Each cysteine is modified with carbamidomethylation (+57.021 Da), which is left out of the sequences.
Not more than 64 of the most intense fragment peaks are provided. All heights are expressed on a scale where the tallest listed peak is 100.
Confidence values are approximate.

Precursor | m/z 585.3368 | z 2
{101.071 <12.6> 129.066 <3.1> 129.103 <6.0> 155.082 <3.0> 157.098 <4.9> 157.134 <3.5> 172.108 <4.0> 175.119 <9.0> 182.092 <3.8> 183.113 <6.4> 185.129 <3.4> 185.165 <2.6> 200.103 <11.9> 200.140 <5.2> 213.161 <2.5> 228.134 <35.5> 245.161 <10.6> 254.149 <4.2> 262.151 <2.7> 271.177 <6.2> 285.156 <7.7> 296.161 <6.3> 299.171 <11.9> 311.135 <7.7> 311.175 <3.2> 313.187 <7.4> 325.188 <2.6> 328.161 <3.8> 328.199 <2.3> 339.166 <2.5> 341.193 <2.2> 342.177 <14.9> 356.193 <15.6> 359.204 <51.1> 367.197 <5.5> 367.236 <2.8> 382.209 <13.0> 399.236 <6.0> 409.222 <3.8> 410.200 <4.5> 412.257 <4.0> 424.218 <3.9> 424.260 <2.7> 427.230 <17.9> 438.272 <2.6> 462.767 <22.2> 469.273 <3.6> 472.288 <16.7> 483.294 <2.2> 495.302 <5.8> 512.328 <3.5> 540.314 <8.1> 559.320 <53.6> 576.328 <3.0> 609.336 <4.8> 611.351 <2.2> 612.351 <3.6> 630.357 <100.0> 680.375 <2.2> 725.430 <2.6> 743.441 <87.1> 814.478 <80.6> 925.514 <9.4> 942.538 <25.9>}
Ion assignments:
  630.357 y6
  743.441 y7
  814.478 y8
  559.320 y5
  359.204 y3
  228.134 b3
  942.538 y9
  462.767 y9-H2O 2+
  427.230 b5
  472.288 y4
  356.193 b4
  342.177 y3-NH3
  101.071 a2
  299.171 internal-VQA
  200.103 internal-QA
  925.514 y9-NH3
  175.119 y1
  540.314 b6
  285.156 internal-GVQ
  313.187 internal-QAL
  399.236 a5
  129.103 internal-GV-CO
  200.140 a3
  157.098 internal-GV
  410.200 b5-NH3
  172.108 internal-QA-CO
  412.257 internal-VQAL
  409.222 b5-H2O
  612.351 y6-H2O
  157.134 internal-AL-CO
  185.129 internal-AL
  129.066 b2
  576.328 precursor-H2O 2+
  262.151 y2
  725.430 y7-H2O
  339.166 b4-NH3
  328.199 a4
  611.351 b7
  680.375 b8-H2O
  341.193 y3-H2O
Rank 1: AGVQALASIPSR (near certain)
PTMs: none; Elemental formula: C50H88N16O16; Theoretical neutral mass: 1168.6564 Da; Precursor error: +2.2 ppm; Matched intensity: 86%; Bond coverage: 10 of 11; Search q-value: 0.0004; Taxon: Burkholderia thailandensis; Neutral mass: 1168.659 Da; Residues the ladder does not order: A1-G2

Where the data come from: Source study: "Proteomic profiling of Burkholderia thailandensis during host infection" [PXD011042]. Organisms in this study: Homo sapiens and Burkholderia thailandensis. Conditions of this sample: extract: total lysate (input); fraction: gel band 10. Proteins were cut into peptides with trypsin. The spectra were recorded on Q Exactive.